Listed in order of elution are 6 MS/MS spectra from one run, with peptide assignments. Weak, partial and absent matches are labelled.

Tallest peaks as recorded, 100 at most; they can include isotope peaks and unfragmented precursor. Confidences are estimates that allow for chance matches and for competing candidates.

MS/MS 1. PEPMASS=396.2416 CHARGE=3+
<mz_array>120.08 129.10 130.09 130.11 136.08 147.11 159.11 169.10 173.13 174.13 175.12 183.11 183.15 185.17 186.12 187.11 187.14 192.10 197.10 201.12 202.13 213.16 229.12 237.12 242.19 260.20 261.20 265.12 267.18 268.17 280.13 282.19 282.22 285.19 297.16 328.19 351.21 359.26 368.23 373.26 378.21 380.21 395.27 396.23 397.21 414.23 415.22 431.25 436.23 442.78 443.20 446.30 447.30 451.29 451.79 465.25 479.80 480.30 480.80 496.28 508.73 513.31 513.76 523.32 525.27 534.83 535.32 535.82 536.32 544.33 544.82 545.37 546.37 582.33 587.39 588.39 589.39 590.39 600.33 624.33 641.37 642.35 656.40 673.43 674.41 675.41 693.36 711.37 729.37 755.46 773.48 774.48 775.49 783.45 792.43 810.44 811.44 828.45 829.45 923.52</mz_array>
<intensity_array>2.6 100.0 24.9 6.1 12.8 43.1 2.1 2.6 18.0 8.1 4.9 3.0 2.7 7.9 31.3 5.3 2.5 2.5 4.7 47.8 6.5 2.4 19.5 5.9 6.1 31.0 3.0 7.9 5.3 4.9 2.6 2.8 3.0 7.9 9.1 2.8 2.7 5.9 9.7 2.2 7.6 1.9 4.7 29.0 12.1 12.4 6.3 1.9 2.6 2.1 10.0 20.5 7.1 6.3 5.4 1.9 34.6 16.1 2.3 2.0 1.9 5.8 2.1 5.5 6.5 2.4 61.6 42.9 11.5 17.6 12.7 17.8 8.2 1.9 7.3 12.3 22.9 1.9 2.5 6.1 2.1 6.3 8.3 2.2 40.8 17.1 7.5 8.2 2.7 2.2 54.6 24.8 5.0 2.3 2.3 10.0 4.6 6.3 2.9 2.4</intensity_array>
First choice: VEGKVQ(+0.98)VSVLK (0.99)
Modifications: deamidation on Q6 | Calculated mass: 1185.6969 Da | Share of listed intensity explained: 73% | Residues whose order the peaks leave open: none
Peak assignments: y1-H2O (129.10), y1-NH3 (130.09), y1-H2O iso1 (130.11), y1 (147.11), int(VS-CO) (159.11), int(VS-H2O) (169.10), int(VL-CO) (185.17), int(GK) (186.12), int(VS) (187.11), a2 (201.12), a2 iso1 (202.13), int(VL) (213.16), b2 (229.12), y2-H2O (242.19), y2 (260.20), y2 iso1 (261.20), int(GKV) (285.19), int(VQ(+0.98)V) (328.19), y3 (359.26), b4 (414.23), y8-NH3²⁺ (442.78), y4 (446.30), y4 iso1 (447.30), y8²⁺ (451.29), y8²⁺ iso1 (451.79), y9²⁺ (479.80), y9²⁺ iso1 (480.30), y9²⁺ iso2 (480.80), b5-NH3 (496.28), b5 (513.31), y10-H2O²⁺ (535.32), y10-H2O²⁺ iso1 (535.82), y10-H2O²⁺ iso2 (536.32), y10²⁺ (544.33), y10²⁺ iso1 (544.82), y5 (545.37), b6-H2O (624.33), b6 (642.35), y6-H2O (656.40), y6 (674.41), y6 iso1 (675.41), y7 (773.48), y7 iso1 (774.48), y7 iso2 (775.49), b8-H2O (810.44), b8-H2O iso1 (811.44), b8 (828.45), b8 iso1 (829.45)

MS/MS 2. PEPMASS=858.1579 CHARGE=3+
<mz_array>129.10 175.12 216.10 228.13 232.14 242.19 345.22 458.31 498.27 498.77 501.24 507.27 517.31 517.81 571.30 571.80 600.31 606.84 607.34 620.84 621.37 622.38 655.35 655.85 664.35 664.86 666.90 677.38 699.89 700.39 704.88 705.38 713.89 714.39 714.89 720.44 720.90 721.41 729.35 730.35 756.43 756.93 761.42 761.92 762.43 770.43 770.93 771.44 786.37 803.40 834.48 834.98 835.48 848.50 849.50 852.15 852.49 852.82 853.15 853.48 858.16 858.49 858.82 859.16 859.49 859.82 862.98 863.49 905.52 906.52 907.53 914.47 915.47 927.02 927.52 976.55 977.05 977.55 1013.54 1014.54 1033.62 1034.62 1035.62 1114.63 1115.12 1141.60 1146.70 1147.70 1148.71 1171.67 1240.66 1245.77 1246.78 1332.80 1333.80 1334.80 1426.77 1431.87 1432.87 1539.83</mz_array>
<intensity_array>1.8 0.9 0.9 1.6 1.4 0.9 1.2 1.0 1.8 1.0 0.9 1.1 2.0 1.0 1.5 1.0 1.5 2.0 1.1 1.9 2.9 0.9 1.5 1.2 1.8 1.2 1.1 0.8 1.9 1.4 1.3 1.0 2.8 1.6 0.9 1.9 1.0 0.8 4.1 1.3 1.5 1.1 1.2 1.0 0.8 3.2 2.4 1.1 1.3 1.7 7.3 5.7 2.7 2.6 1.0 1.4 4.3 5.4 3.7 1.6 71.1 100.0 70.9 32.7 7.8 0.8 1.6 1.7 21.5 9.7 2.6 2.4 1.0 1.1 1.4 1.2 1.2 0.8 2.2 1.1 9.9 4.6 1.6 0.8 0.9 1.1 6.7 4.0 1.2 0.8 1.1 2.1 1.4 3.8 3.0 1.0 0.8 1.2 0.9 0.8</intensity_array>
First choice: SQERVEGKVQVSVLKGQVYILGR (0.99)
Modifications: none | Calculated mass: 2571.4497 Da | Share of listed intensity explained: 95% | Residues whose order the peaks leave open: S1-Q2, E3-R4
Peak assignments: y1 (175.12), b2 (216.10), int(VQ) (228.13), y2 (232.14), int(LK) (242.19), y3 (345.22), y4 (458.31), b9-H2O²⁺ (498.27), b9-H2O²⁺ iso1 (498.77), b4 (501.24), b9²⁺ (507.27), y9²⁺ (517.31), y9²⁺ iso1 (517.81), b10²⁺ (571.30), b10²⁺ iso1 (571.80), b5 (600.31), b11²⁺ (620.84), y5 (621.37), y5 iso1 (622.38), b12-H2O²⁺ (655.35), b12-H2O²⁺ iso1 (655.85), b12²⁺ (664.35), b12²⁺ iso1 (664.86), y12²⁺ (666.90), b13-H2O²⁺ (704.88), b13-H2O²⁺ iso1 (705.38), b13²⁺ (713.89), b13²⁺ iso1 (714.39), b13²⁺ iso2 (714.89), y6 (720.44), b6 (729.35), b6 iso1 (730.35), b14-H2O²⁺ (761.42), b14-H2O²⁺ iso1 (761.92), b14-H2O²⁺ iso2 (762.43), b14²⁺ (770.43), b14²⁺ iso1 (770.93), b7 (786.37), b15²⁺ (834.48), b15²⁺ iso1 (834.98), b15²⁺ iso2 (835.48), y7 (848.50), y7 iso1 (849.50), precursor-H2O³⁺ (852.15), precursor-NH3³⁺ (852.49), precursor-NH3³⁺ iso1 (852.82), precursor-NH3³⁺ iso2 (853.15), precursor-NH3³⁺ iso3 (853.48), precursor³⁺ (858.16), precursor³⁺ iso1 (858.49), precursor³⁺ iso2 (858.82), precursor³⁺ iso3 (859.16), b16²⁺ (862.98), b16²⁺ iso1 (863.49), y8 (905.52), y8 iso1 (906.52), y8 iso2 (907.53), b8 (914.47), b8 iso1 (915.47), b17²⁺ (927.02), b17²⁺ iso1 (927.52), b18²⁺ (976.55), b18²⁺ iso1 (977.05), b18²⁺ iso2 (977.55), b9 (1013.54), b9 iso1 (1014.54), y9 (1033.62), y9 iso1 (1034.62), y9 iso2 (1035.62), b20²⁺ (1114.63), b20²⁺ iso1 (1115.12), b10 (1141.60), y10 (1146.70), y10 iso1 (1147.70), y10 iso2 (1148.71), b11 (1240.66), y11 (1245.77), y11 iso1 (1246.78), y12 (1332.80), y12 iso1 (1333.80), y12 iso2 (1334.80), b13 (1426.77), y13 (1431.87), y13 iso1 (1432.87)

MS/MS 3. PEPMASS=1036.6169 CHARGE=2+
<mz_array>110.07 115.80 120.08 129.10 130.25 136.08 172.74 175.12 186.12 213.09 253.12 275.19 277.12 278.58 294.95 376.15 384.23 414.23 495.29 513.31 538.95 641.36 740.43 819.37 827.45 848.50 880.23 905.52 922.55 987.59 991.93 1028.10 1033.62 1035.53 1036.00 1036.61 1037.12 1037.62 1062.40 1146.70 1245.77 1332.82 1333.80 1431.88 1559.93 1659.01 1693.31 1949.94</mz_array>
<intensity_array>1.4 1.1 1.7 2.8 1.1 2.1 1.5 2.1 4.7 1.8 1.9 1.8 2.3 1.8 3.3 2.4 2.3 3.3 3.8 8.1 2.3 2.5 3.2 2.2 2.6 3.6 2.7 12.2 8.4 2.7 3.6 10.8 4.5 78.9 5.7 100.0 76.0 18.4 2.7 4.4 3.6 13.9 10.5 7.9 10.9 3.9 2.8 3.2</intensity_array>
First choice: VEGKVQVSVLKGQVYILGR (0.99)
Modifications: none | Calculated mass: 2071.2154 Da | Share of listed intensity explained: 26% | Residues whose order the peaks leave open: V1-E2, G3-K4, Q13-G18
Peak assignments: imm. Y (136.08), y1 (175.12), int(GK) (186.12), b4 (414.23), b5-H2O (495.29), b5 (513.31), b6 (641.36), b7 (740.43), b8 (827.45), y7 (848.50), y8 (905.52), y17²⁺ (922.55), precursor-NH3²⁺ (1028.10), y9 (1033.62), y10 (1146.70), y11 (1245.77), y12 (1332.82), y13 (1431.88), y14 (1559.93), y15 (1659.01)

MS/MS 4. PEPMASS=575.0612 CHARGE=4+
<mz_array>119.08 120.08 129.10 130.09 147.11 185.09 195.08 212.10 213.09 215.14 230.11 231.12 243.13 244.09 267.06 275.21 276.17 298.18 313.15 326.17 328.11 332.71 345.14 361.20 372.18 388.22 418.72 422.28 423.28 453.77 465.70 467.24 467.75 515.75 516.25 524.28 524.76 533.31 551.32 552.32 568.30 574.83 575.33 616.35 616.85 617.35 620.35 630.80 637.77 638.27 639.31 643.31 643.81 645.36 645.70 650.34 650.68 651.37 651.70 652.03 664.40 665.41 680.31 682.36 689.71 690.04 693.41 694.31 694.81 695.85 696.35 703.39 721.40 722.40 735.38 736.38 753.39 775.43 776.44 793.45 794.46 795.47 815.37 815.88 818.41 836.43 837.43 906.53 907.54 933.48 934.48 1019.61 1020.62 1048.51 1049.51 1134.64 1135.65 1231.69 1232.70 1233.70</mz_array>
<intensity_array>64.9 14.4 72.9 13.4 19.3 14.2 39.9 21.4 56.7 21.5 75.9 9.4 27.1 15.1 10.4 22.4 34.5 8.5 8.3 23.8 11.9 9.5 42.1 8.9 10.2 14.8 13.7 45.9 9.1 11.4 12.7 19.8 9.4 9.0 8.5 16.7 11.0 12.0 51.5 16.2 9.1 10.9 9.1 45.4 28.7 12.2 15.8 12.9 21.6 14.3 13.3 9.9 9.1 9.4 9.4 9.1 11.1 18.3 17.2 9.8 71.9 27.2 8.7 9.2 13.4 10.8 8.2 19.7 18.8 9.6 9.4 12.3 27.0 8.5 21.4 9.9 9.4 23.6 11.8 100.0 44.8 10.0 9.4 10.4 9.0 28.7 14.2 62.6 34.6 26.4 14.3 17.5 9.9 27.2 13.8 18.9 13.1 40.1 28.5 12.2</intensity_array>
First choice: TQDPAK(+42.01)APNTPDILEIEFKK (0.65); else (+42.01)-TQDPAKAPNTPDILEIEFKK (0.25)
Localization is not certain.
Peak assignments (top candidate): imm. F (120.08), y1-H2O (129.10), y1-NH3 (130.09), y1 (147.11), b2-H2O (212.10), b2-NH3 (213.09), int(LE-CO) (215.14), b2 (230.11), b2 iso1 (231.12), int(LE) (243.13), int(QD) (244.09), y2 (275.21), int(FK) (276.17), int(PNT) (313.15), int(PDI) (326.17), b3-NH3 (328.11), y5²⁺ (332.71), b3 (345.14), int(EIE) (372.18), y6-H2O²⁺ (388.22), y3 (422.28), y3 iso1 (423.28), y7²⁺ (453.77), b10-H2O²⁺ (524.76), y4-H2O (533.31), y4 (551.32), y4 iso1 (552.32), int(PDILE) (568.30), y10²⁺ (616.35), y10²⁺ iso1 (616.85), y10²⁺ iso2 (617.35), b12-H2O²⁺ (630.80), y5 (664.40), y5 iso1 (665.41), y6-H2O (775.43), y6-H2O iso1 (776.44), y6 (793.45), y6 iso1 (794.46), y6 iso2 (795.47), y7 (906.53), y8 (1019.61), y8 iso1 (1020.62), b10-H2O (1048.51), b10-H2O iso1 (1049.51), y9 (1134.64), y9 iso1 (1135.65), y10 (1231.69), y10 iso1 (1232.70), y10 iso2 (1233.70)

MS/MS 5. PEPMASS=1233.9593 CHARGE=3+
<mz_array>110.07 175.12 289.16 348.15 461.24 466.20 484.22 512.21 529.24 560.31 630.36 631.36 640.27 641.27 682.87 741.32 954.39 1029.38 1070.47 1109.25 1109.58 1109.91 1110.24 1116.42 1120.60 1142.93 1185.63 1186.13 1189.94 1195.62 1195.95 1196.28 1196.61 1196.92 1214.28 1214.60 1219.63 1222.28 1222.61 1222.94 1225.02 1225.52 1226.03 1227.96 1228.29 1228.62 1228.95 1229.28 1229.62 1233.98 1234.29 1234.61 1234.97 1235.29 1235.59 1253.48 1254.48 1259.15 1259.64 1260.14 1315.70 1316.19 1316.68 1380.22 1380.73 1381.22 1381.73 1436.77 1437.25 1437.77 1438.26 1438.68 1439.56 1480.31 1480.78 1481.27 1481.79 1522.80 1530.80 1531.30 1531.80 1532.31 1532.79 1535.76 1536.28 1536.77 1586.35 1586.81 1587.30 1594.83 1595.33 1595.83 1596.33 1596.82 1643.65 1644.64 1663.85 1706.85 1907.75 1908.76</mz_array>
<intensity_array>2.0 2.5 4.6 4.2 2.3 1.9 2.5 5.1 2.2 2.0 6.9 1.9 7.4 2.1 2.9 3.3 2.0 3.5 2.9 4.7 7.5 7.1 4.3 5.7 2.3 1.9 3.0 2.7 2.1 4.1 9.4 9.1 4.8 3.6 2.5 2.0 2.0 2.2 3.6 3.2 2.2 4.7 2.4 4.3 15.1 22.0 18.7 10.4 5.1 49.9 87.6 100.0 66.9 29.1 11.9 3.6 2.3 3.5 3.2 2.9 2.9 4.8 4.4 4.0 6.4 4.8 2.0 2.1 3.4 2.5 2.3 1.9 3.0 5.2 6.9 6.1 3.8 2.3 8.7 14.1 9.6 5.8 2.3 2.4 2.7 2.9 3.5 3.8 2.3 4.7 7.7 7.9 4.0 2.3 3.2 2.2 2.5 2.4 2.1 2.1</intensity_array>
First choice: DGTTHQTSLELFMYLNEVAGKHGVGRIDIVENR (0.99)
Modifications: none | Calculated mass: 3698.8475 Da | Share of listed intensity explained: 33% | Residues whose order the peaks leave open: G2-T3, T4-H5, M13-K21, H22-D28, I29-E31
Peak assignments: imm. H (110.07), y1 (175.12), y2 (289.16), a5 (484.22), b5 (512.21), y5 (630.36), y5 iso1 (631.36), b6 (640.27), b6 iso1 (641.27), y12²⁺ (682.87), b7 (741.32), b10 (1070.47), y30³⁺ (1142.93), y21²⁺ (1185.63), y21²⁺ iso1 (1186.13), y32³⁺ (1195.62), y32³⁺ iso1 (1195.95), y32³⁺ iso2 (1196.28), y32³⁺ iso3 (1196.61), precursor-H2O³⁺ (1227.96), precursor-NH3³⁺ (1228.29), precursor-NH3³⁺ iso1 (1228.62), precursor-NH3³⁺ iso2 (1228.95), precursor-NH3³⁺ iso3 (1229.28), y22²⁺ (1259.15), y23²⁺ (1315.70), y23²⁺ iso1 (1316.19), y23²⁺ iso2 (1316.68), y24²⁺ (1380.22), y24²⁺ iso1 (1380.73), y24²⁺ iso2 (1381.22), y24²⁺ iso3 (1381.73), y25²⁺ (1436.77), y27²⁺ (1530.80), y27²⁺ iso1 (1531.30), y27²⁺ iso2 (1531.80), y27²⁺ iso3 (1532.31), b28²⁺ (1535.76), y28²⁺ (1594.83), y28²⁺ iso1 (1595.33), y28²⁺ iso2 (1595.83), y28²⁺ iso3 (1596.33)

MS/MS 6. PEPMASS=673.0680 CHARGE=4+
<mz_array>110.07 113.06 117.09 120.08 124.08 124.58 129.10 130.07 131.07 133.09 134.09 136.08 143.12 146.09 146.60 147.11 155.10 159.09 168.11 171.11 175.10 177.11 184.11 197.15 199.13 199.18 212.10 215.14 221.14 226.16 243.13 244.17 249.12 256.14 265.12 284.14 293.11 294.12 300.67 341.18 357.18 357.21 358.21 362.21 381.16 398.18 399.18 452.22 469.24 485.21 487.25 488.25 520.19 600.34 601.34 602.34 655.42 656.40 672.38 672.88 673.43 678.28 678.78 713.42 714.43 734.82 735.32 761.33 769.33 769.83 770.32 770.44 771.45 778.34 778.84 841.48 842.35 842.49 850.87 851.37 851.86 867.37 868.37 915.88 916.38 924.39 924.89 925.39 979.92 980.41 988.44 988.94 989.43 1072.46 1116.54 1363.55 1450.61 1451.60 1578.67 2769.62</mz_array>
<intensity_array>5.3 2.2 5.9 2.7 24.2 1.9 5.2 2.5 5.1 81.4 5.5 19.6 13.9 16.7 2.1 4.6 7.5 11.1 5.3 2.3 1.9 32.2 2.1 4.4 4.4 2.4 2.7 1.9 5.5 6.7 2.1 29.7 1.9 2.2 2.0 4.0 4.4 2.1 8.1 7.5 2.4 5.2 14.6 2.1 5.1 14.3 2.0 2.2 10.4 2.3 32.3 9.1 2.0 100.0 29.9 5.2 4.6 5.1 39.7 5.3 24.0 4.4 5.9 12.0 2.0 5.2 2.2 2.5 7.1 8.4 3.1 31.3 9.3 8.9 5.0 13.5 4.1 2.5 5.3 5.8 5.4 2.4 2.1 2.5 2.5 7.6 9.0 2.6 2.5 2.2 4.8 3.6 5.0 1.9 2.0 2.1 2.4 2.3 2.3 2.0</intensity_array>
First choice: NPWSMDENLMHISYEAGILENPK at M+1 (0.90)
Modifications: none | Calculated mass: 2687.2360 Da | Share of listed intensity explained: 61% | Residues whose order the peaks leave open: N1-P2, M5-H11, Y14-E15
Peak assignments: imm. H (110.07), y1-H2O (129.10), imm. Y (136.08), int(GI-CO) (143.12), y1 (147.11), imm. W (159.09), int(GI) (171.11), a2 (184.11), b2 (212.10), int(LE-CO) (215.14), y2-H2O (226.16), int(LE) (243.13), y2 (244.17), int(PW-CO) (256.14), int(YE-CO) (265.12), int(PW) (284.14), int(YE) (293.11), y5²⁺ (300.67), y3-NH3 (341.18), int(ENL) (357.18), y6²⁺ (357.21), y3 (358.21), b3-NH3 (381.16), b3 (398.18), b3 iso1 (399.18), y4-H2O (469.24), b4 (485.21), y4 (487.25), y4 iso1 (488.25), int(WSMD) (520.19), y5 (600.34), y5 iso1 (601.34), y5 iso2 (602.34), b11²⁺ (678.28), b11²⁺ iso1 (678.78), y6 (713.42), y6 iso1 (714.43), b12²⁺ (734.82), b13-H2O²⁺ (769.33), b13-NH3²⁺ (769.83), y7 (770.44), y7 iso1 (771.45), b13²⁺ (778.34), b13²⁺ iso1 (778.84), y8 (841.48), b14-H2O²⁺ (850.87), b14-H2O²⁺ iso1 (851.37), b14-H2O²⁺ iso2 (851.86), b15-NH3²⁺ (915.88), b15-NH3²⁺ iso1 (916.38), b15²⁺ (924.39), b15²⁺ iso1 (924.89), b15²⁺ iso2 (925.39), b17-NH3²⁺ (979.92), b17-NH3²⁺ iso1 (980.41), b12-H2O (1450.61)

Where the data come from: Species: Homo sapiens. Proteolytic enzyme: trypsin. These are HCD spectra.